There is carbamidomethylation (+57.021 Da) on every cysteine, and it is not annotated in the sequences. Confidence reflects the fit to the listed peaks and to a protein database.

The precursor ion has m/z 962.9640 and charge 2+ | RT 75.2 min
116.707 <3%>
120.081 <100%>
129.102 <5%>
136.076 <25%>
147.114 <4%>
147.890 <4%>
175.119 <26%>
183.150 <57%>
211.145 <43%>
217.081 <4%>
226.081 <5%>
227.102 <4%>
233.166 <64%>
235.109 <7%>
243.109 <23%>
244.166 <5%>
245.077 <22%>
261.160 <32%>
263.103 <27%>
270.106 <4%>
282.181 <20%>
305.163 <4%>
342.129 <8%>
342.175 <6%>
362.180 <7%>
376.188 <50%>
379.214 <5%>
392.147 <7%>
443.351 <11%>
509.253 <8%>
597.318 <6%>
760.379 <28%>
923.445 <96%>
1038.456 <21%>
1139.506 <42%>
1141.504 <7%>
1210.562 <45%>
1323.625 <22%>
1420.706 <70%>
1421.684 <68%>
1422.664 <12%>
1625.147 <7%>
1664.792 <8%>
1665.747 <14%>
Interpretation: IFDEPLATDYYAFGFR
Assignment confidence: 99%
Close rivals: -
Chemical formula: C93H125N19O26; Theoretical neutral mass: 1923.9043 Da; Explained intensity: 83%; Protein match: ABC transporter, substrate-binding protein, family 3 (FUT82_08310, A0A0B7H159); Order taken from the database: I1-F2, A12-F13, G14-F15
Ion assignments: 175.119 is y1, 379.214 is y3, 597.318 is y5, 760.379 is y6, 923.445 is y7, 1038.456 is y8, 1139.506 is y9, 1210.562 is y10, 1323.625 is y11, 1420.706 is y12, 1664.792 is y14, 261.160 is b2, 376.188 is b3, 305.163 is y2-NH3, 362.180 is y3-NH3, 509.253 is y4-NH3, 233.166 is a2, 183.150 is internal PL-CO, 211.145 is internal PL, 217.081 is internal TD, 227.102 is internal EP, 235.109 is internal YA, 245.077 is internal DE, 263.103 is internal FD, 282.181 is internal PLA, 342.129 is internal DEP, 392.147 is internal FDE, 120.081 is imm(F), 136.076 is imm(Y)

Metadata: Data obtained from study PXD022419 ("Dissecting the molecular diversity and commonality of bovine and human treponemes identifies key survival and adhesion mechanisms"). Sample details: material: cell pellet. Digestion enzyme: trypsin. The experiment used Q Exactive as its mass spectrometer.